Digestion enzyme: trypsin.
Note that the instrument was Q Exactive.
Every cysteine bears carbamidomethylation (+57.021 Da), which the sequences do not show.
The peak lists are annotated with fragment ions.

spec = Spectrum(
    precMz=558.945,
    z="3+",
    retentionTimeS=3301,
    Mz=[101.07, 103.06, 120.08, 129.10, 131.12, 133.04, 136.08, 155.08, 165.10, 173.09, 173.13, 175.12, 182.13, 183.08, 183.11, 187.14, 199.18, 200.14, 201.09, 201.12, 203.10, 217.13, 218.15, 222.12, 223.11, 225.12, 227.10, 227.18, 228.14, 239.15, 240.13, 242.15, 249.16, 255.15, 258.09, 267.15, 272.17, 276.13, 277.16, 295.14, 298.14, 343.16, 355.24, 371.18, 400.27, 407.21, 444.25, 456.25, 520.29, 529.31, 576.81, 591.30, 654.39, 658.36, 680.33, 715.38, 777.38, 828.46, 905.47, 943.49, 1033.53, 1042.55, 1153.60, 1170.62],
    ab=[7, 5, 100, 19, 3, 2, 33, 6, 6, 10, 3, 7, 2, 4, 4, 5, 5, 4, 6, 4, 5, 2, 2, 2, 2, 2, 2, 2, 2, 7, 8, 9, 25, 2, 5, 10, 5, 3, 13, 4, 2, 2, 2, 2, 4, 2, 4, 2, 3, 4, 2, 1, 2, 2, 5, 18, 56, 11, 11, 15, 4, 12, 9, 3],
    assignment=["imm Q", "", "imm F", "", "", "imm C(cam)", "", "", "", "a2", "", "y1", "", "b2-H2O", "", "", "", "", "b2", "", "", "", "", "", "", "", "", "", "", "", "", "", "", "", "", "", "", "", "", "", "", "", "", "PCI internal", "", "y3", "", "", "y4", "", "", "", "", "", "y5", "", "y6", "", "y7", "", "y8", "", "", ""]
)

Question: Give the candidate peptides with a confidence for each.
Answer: EAFFFQKPCITMR - 0.99
Likely co-fragmented peptide: LYILQVDIGEEKPR (3+, m/z 558.32): y2 272.17, b2 277.16, y3 400.27, y4 529.31, y5 658.36, y6 715.38, y7 828.46, y8 943.49, y10 1170.62